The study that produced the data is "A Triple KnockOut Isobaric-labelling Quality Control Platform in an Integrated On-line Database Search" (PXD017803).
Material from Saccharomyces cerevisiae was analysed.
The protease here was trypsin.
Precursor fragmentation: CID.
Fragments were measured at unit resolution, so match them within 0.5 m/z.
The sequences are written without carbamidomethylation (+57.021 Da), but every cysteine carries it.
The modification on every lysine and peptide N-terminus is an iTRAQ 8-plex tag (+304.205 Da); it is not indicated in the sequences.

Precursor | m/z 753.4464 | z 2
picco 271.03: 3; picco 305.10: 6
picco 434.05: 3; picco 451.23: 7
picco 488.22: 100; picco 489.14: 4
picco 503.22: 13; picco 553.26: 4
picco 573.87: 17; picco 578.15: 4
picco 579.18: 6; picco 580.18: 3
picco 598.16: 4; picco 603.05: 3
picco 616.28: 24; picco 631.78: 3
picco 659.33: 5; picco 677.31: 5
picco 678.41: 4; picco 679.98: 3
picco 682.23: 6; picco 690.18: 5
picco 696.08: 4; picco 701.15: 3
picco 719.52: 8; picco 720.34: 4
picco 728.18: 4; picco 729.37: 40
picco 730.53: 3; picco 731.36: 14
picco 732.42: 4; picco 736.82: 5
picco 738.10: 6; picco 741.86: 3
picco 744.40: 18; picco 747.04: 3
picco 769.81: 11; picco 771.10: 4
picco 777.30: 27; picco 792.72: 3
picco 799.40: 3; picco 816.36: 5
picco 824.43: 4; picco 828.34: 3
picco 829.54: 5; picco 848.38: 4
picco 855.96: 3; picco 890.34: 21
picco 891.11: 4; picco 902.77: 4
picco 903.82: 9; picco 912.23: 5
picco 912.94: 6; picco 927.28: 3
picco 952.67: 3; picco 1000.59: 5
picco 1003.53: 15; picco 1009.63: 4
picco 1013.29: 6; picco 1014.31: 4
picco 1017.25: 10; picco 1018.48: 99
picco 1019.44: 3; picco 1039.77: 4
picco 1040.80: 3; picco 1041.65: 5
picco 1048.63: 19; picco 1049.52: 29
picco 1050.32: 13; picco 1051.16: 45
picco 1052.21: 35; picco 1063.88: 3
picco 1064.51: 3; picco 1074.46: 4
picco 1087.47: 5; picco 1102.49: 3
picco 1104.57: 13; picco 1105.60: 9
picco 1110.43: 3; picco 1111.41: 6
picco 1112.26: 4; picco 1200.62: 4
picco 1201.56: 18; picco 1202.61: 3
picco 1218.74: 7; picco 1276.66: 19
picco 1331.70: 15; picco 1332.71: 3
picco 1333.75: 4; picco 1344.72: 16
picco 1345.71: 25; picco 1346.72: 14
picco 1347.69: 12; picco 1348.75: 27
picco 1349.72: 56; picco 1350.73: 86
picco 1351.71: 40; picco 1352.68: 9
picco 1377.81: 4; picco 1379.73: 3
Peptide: PTLISSDSIIR (99%)
PTMs: only the fixed ones
Molecular formula: C59[13C]7H116N17[15N]O21
Precursor error: +1.0 ppm
Matched intensity: 35%
Bond coverage: 8 of 10
Source protein: Protein YGP1 (YGP1, P38616)
Stretches of unproven order: S6-D7, S8-I9
Fragment matches:
y4	488.22
b7	1018.48
b4	729.37
y7	777.30
b3	616.28
y8	890.34
parent-H2O²⁺	744.40
b10	1331.70
y9	1003.53
y10	1104.57
b2	503.22
b9	1218.74
b5	816.36
y4 iso1	489.14
b9-H2O	1200.62
b7 iso1	1019.44
b10 iso1	1332.71
b4 iso1	730.53